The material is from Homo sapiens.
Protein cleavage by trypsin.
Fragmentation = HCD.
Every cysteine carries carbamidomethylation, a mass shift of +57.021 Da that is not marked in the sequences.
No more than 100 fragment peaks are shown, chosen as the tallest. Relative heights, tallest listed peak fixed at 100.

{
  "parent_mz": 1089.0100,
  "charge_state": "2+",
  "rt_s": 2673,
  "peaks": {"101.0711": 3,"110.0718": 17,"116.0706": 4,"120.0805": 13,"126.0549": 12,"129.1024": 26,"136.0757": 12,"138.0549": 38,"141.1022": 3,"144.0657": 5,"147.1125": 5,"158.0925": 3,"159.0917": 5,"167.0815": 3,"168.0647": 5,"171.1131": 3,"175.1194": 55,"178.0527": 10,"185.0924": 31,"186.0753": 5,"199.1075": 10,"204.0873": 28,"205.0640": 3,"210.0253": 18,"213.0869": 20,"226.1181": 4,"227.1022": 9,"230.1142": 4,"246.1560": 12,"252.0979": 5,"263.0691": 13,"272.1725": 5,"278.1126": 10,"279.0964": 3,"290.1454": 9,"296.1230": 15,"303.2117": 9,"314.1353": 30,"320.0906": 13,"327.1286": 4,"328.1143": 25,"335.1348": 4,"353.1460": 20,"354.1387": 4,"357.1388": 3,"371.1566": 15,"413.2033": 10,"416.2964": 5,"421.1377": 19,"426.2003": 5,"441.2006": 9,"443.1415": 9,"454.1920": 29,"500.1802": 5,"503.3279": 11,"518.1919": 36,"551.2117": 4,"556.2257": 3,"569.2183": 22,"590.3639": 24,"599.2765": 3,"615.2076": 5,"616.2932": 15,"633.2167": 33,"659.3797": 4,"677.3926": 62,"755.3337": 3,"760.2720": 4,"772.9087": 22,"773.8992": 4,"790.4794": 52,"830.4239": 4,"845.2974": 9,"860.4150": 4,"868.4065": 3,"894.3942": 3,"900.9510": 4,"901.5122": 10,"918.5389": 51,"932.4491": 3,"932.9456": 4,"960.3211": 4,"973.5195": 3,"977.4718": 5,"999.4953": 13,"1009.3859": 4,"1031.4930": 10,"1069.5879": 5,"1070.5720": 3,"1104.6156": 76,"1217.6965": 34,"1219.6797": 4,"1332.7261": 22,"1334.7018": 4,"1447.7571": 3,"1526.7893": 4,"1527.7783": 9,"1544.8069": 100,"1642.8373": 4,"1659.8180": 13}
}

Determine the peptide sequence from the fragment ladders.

For precursor m/z 1089.0100 and charge 2+: neutral mass 2176.005 Da.

y ions in order from the C-terminus, measured from water plus a proton (19.018):
y1 175.1194: +156.1016 = R
y2 303.2117: +128.0923 = K
y3 416.2964: +113.0847 = L/I
y4 503.3279: +87.0315 = S
y5 590.3639: +87.0360 = S
y6 677.3926: +87.0287 = S
y7 790.4794: +113.0868 = L/I
y8 918.5389: +128.0595 = Q
y9 1104.6156: +186.0767 = W
y10 1217.6965: +113.0809 = L/I
y11 1332.7261: +115.0296 = D
y12 1447.7571: +115.0310 = D
y13 1544.8069: +97.0498 = P
y14 1659.8180: +115.0111 = D
Difference between MH+ and the last y ion: 517.19 = a stretch that the mass alone does not identify

b series from the N-terminal end, starting value H+ (1.007):
b2 213.0869: +212.0796 = possibly D + P
b3 314.1353: +101.0484 = T
b4 371.1566: +57.0213 = G
b5 518.1919: +147.0353 = M(+15.99)
b6 633.2167: +115.0248 = D
b8 845.2974: +212.0807 = possibly D + P
b9 960.3211: +115.0237 = D

Putting the steps together: [gap 212.0796]TGM[+15.9949]DPDDLWQLSSSLKR. This is not a full sequence. L is written for L/I.

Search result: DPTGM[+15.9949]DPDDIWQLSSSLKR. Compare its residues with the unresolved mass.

DP weighs 212.080, for the gap of 212.0796.
The whole peptide comes to 2176.011 Da, against 2176.005 measured.

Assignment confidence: confident
Ions assigned: 175.1194 (y(1)); 303.2117 (y(2)); 416.2964 (y(3)); 503.3279 (y(4)); 590.3639 (y(5)); 677.3926 (y(6)); 790.4794 (y(7)); 918.5389 (y(8)); 1104.6156 (y(9)); 1217.6965 (y(10)); 1332.7261 (y(11)); 1447.7571 (y(12)); 1544.8069 (y(13)); 772.9087 (y(13)++); 1659.8180 (y(14)); 830.4239 (y(14)++); 932.4491 (y(16)++); 1031.4930 (y(18)++); 213.0869 (b(2)); 314.1353 (b(3)); 371.1566 (b(4)); 518.1919 (b(5)); 633.2167 (b(6)); 845.2974 (b(8)); 960.3211 (b(9)); 158.0925 (y(1)-NH3); 659.3797 (y(6)-H2O); 901.5122 (y(8)-NH3); 1526.7893 (y(13)-H2O); 1527.7783 (y(13)-NH3); 999.4953 (y(18)-CH4SO++); 296.1230 (b(3)-H2O); 353.1460 (b(4)-H2O); 454.1920 (b(5)-CH4SO); 500.1802 (b(5)-H2O); 569.2183 (b(6)-CH4SO); 615.2076 (b(6)-H2O); 185.0924 (a(2)); 171.1131 (int(PT-CO)); 199.1075 (int(PT)); 205.0640 (int(GM[+15.9949])); 263.0691 (int(M[+15.9949]D)); 320.0906 (int(GM[+15.9949]D)); 328.1143 (int(DPD)); 421.1377 (int(TGM[+15.9949]D)); 441.2006 (int(PDDI)); 443.1415 (int(DPDD)); 755.3337 (int(PDDIWQ)); 101.0711 (imm(Q)); 159.0917 (imm(W)); 932.9456 (y(16)++ M+1)